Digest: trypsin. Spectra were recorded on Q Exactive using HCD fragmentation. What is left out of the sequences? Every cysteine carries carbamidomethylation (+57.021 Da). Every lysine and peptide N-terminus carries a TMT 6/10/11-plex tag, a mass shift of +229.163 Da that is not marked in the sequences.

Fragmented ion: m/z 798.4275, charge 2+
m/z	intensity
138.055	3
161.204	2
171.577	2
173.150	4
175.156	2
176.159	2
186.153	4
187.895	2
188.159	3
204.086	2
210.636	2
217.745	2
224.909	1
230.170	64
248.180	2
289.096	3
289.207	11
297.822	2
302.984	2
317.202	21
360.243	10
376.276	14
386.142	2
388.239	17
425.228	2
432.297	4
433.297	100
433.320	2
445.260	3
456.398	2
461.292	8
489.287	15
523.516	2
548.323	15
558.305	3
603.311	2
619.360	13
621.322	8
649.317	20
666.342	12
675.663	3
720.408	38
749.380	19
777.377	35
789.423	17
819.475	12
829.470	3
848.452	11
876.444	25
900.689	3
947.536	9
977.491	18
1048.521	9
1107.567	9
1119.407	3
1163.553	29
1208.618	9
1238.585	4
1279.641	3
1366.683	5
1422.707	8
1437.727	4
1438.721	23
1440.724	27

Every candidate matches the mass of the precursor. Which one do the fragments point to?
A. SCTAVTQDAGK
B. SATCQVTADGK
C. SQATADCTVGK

Option: B; peptide: SATCQVTADGK. b and y ions with a match: 10 for A, 19 for B and 6 for C.

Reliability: 99%
Identified fragments:
ion	m/z
y2	433.297
whole tag	230.170
y5	720.408
b5	777.377
b9	1163.553
b6	876.444
b1	317.202
b4	649.317
a5	749.380
b7	977.491
b2	388.239
precursor-18^2+	789.423
b3	489.287
y3	548.323
y1	376.276
y4	619.360
y6	819.475
a6	848.452
a1	289.207
a2	360.243
y8	1107.567
y9	1208.618
b8	1048.521
y7	947.536
a4	621.322
a3	461.292
CQ internal	289.096
y10	1279.641